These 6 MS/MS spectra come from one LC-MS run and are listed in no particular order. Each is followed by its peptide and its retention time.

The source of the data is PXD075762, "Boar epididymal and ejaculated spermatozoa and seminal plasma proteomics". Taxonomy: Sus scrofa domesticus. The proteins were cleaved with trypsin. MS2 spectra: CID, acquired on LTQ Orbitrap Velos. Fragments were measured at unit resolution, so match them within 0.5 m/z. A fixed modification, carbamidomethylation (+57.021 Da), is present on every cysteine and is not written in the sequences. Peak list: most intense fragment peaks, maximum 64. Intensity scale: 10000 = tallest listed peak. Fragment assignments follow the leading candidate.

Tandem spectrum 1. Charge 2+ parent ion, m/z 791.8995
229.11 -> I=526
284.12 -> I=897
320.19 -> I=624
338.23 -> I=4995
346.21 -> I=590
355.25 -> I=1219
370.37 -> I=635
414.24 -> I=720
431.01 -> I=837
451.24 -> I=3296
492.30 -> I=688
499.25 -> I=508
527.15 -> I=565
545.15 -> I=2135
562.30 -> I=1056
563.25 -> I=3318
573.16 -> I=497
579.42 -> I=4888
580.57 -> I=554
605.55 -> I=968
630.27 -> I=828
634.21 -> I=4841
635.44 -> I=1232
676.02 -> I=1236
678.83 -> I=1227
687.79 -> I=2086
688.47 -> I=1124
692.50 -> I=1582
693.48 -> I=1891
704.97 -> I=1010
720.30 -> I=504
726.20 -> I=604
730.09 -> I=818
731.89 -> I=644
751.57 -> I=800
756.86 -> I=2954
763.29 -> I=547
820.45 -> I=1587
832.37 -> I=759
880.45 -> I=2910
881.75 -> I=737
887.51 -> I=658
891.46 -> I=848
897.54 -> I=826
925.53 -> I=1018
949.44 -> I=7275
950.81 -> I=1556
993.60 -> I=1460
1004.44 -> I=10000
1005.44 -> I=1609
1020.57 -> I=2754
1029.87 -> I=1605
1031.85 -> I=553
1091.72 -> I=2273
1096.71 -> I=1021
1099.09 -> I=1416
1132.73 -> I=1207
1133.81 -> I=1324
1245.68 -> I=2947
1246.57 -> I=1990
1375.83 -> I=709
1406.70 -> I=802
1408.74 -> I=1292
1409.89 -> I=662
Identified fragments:
mz,ion
320.19,y_2-H2O
338.23,y_2
346.21,b_4-NH3
451.24,y_3
492.30,b_5
545.15,b_6-H2O
562.30,y_4-NH3
563.25,b_6
579.42,y_4
580.57,y_4 iso1
634.21,b_7
687.79,y_12²⁺
692.50,y_5
763.29,b_8
820.45,y_6
891.46,b_9
949.44,y_7
1004.44,b_10
1005.44,b_10 iso1
1020.57,y_8
1091.72,y_9
1132.73,b_11
1245.68,b_12
1246.57,b_12 iso1
1408.74,b_13
1409.89,b_13 iso1
Peptide call: [Gln->pyro-Glu]-QPGPEAAEQLQIYR
Confidence: 99%
Recorded at 67.7 min

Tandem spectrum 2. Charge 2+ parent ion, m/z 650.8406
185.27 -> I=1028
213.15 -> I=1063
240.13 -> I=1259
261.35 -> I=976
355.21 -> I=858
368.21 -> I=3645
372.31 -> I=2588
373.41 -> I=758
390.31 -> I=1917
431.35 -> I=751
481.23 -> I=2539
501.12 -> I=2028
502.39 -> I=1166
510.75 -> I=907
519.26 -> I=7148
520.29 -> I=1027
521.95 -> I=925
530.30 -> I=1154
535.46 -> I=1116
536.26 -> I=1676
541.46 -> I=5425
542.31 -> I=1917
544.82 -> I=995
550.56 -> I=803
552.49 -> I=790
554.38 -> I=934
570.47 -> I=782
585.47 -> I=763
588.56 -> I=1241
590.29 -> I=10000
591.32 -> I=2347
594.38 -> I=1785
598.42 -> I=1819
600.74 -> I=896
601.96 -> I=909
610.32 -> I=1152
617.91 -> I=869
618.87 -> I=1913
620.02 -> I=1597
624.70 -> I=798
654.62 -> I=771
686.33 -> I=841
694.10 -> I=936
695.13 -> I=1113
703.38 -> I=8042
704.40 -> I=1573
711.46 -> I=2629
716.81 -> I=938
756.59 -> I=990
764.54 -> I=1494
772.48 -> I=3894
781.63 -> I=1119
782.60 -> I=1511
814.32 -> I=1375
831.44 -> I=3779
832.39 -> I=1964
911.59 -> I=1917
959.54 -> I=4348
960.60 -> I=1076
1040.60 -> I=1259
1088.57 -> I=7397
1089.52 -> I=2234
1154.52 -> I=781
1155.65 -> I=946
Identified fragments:
mz,ion
185.27,a_2
213.15,b_2
261.35,y_2
390.31,y_3
519.26,y_4
520.29,y_4 iso1
544.82,y_9²⁺
570.47,a_5
585.47,y_10-H2O²⁺
590.29,y_5
591.32,y_5 iso1
594.38,y_10²⁺
598.42,b_5
703.38,y_6
704.40,y_6 iso1
711.46,b_6
764.54,b_7-H2O
782.60,b_7
831.44,y_7
832.39,y_7 iso1
911.59,b_8
959.54,y_8
960.60,y_8 iso1
1040.60,b_9
1088.57,y_9
1089.52,y_9 iso1
1154.52,b_10
Peptide call: LVEQQLAEENK
Confidence: 99%
Recorded at 29.9 min

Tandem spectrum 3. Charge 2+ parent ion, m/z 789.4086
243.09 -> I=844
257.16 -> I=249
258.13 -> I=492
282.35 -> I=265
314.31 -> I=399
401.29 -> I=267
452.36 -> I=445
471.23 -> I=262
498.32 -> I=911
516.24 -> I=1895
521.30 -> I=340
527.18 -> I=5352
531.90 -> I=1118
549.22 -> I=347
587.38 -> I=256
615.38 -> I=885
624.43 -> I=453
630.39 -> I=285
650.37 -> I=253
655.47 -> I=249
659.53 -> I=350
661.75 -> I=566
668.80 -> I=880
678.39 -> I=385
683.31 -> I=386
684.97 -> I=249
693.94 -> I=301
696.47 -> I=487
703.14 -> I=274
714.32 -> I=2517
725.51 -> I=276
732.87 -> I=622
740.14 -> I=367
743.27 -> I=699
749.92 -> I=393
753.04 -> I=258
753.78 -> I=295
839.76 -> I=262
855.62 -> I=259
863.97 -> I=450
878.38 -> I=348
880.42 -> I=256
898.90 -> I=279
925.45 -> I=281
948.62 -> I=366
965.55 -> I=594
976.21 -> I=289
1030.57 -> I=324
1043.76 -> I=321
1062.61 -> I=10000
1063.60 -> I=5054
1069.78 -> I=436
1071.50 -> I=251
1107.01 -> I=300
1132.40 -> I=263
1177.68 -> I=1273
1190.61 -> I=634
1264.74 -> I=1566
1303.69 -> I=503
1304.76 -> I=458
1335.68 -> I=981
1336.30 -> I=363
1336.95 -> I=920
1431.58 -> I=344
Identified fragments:
mz,ion
243.09,b_2
257.16,y_2-H2O
258.13,y_2-NH3
314.31,b_3
401.29,b_4
498.32,b_5-H2O
516.24,b_5
531.90,y_9²⁺
630.39,y_5
668.80,y_12²⁺
732.87,y_13²⁺
965.55,y_8
1062.61,y_9
1063.60,y_9 iso1
1177.68,y_10
1190.61,b_11
1264.74,y_11
1303.69,b_12
1304.76,b_12 iso1
1335.68,y_12
1431.58,b_13
Peptide call: LEASDPSTFELIQK
Confidence: 99%
Recorded at 58.6 min

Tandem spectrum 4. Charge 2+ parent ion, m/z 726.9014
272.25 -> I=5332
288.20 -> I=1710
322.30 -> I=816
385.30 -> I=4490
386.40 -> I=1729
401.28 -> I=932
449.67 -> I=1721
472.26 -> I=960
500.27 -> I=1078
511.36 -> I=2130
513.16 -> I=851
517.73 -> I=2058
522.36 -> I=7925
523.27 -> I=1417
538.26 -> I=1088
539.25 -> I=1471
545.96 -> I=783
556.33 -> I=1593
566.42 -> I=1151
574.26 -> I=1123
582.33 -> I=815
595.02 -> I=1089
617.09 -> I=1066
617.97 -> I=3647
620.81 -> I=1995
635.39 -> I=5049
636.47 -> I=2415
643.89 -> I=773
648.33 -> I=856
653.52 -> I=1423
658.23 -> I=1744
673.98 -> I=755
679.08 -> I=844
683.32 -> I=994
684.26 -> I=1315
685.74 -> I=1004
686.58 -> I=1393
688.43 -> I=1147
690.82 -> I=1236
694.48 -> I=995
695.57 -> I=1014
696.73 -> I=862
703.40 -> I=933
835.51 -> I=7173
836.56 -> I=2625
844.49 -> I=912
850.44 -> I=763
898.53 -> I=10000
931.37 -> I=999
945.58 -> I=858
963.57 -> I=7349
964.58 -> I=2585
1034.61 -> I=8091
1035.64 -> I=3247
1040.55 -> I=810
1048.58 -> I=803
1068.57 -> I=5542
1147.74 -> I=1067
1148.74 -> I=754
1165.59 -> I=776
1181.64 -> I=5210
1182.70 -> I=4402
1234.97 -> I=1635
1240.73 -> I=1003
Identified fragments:
mz,ion
272.25,y_2
288.20,b_3-H2O
385.30,y_3
401.28,b_4-H2O
472.26,b_5-H2O
522.36,y_4
523.27,y_4 iso1
617.97,y_11²⁺
635.39,y_5
636.47,y_5 iso1
835.51,y_7
836.56,y_7 iso1
945.58,y_8-H2O
963.57,y_8
964.58,y_8 iso1
1034.61,y_9
1035.64,y_9 iso1
1040.55,a_10
1068.57,b_10
1147.74,y_10
1148.74,y_10 iso1
1181.64,b_11
1182.70,b_11 iso1
Peptide call: AFSIAQEALHIPR
Confidence: 99%
Recorded at 57.0 min

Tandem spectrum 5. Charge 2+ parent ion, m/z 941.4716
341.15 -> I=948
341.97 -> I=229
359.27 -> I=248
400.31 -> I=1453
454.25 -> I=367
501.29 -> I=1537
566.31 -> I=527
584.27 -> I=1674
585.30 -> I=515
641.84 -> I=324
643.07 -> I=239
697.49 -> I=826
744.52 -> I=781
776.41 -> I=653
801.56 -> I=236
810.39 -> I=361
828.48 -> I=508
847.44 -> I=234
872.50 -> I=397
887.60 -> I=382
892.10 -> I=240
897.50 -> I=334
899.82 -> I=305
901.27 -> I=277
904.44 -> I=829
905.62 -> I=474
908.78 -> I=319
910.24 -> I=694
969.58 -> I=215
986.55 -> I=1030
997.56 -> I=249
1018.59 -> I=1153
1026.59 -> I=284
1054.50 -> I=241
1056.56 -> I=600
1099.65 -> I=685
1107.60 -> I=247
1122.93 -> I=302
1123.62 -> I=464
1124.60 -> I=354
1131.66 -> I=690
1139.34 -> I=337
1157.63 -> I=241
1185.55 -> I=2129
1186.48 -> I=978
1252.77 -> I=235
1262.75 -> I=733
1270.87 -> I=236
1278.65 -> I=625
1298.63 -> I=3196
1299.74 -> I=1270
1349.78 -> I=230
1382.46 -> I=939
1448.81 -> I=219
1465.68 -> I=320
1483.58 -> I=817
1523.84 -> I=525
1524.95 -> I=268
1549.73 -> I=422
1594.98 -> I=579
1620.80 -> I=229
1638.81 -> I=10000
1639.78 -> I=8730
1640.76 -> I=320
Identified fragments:
mz,ion
341.15,y_3-H2O or b_3-H2O
566.31,y_5-H2O
584.27,y_5
585.30,y_5 iso1
697.49,y_6
810.39,b_7-H2O
828.48,b_7
1054.50,y_9
1056.56,b_9
1157.63,a_10
1185.55,b_10
1186.48,b_10 iso1
1298.63,b_11
1299.74,b_11 iso1
1620.80,b_14-H2O
1638.81,b_14
1639.78,b_14 iso1
Peptide call: TTRPWGEVEELPQDPK
Confidence: 99%
Recorded at 45.5 min

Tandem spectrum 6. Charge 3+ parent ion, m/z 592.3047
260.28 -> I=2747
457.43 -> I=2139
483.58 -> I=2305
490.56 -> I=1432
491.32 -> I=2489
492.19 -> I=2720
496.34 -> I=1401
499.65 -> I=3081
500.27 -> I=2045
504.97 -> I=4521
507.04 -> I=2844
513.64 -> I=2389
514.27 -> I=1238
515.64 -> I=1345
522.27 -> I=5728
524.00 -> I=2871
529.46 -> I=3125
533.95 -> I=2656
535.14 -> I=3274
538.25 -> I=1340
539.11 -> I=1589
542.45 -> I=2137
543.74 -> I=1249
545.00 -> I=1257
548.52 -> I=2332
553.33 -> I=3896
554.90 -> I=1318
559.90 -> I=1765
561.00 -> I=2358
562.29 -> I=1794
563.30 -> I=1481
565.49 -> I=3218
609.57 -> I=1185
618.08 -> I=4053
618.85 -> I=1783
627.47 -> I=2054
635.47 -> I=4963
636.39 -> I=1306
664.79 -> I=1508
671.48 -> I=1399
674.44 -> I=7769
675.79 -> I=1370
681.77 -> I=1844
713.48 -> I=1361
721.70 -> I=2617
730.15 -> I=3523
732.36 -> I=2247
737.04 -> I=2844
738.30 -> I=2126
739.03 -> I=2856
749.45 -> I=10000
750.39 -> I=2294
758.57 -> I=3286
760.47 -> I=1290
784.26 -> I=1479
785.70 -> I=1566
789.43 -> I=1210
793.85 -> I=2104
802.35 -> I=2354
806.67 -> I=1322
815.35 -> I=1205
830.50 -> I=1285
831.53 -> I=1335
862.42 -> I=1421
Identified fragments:
mz,ion
260.28,y_2
457.43,b_8²⁺
504.97,b_9-H2O²⁺
522.27,y_4
553.33,y_9²⁺
618.08,y_10²⁺
627.47,b_11²⁺
635.47,y_5
636.39,y_5 iso1
674.44,y_11²⁺
749.45,y_6
750.39,y_6 iso1
758.57,b_13²⁺
862.42,y_7
Peptide call: GNQQLEKDLNLM[Oxidation]DIK
Confidence: 99%
Recorded at 46.7 min